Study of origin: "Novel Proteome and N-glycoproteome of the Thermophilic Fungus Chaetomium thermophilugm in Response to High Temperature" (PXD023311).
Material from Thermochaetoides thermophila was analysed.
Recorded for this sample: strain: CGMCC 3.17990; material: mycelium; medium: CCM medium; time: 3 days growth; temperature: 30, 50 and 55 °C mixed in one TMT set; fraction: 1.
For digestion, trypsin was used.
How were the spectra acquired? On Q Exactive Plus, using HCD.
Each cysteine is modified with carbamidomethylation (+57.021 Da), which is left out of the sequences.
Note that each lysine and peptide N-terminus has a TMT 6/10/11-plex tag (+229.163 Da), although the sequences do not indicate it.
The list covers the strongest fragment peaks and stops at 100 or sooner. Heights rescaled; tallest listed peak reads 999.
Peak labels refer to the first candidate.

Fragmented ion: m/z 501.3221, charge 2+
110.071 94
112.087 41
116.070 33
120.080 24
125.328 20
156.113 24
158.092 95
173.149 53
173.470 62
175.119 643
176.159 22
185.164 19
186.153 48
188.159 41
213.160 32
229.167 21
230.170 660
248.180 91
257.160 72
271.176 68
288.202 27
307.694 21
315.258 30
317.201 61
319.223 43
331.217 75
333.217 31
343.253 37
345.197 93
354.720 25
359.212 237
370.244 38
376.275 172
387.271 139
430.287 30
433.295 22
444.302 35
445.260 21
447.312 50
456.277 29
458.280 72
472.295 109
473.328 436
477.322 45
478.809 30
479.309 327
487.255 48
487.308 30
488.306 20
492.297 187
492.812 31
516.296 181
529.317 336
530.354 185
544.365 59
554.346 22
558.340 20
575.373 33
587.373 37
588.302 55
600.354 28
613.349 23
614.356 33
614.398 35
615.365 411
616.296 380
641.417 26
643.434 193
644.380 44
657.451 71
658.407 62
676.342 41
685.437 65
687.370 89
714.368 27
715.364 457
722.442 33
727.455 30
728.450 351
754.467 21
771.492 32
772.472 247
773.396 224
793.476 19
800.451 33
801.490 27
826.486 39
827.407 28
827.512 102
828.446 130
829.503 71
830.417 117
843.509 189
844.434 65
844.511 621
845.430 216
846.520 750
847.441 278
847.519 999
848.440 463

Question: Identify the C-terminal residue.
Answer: Arginine, symbol R.

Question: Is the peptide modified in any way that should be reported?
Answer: Modifications to report: none.

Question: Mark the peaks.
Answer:
m/z 175.119: y1
m/z 387.271: y3
m/z 614.398: y6
m/z 685.437: y7
m/z 317.201: b1
m/z 445.260: b3
m/z 516.296: b4
m/z 615.365: b5
m/z 728.450: b6
m/z 827.512: b7
m/z 158.092: y1-NH3
m/z 257.160: y2-NH3
m/z 370.244: y3-NH3
m/z 488.306: a4
m/z 587.373: a5
m/z 112.087: Imm-R-NH3
m/z 230.170: tag ion

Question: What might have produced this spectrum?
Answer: SAGAVLVR (0.90)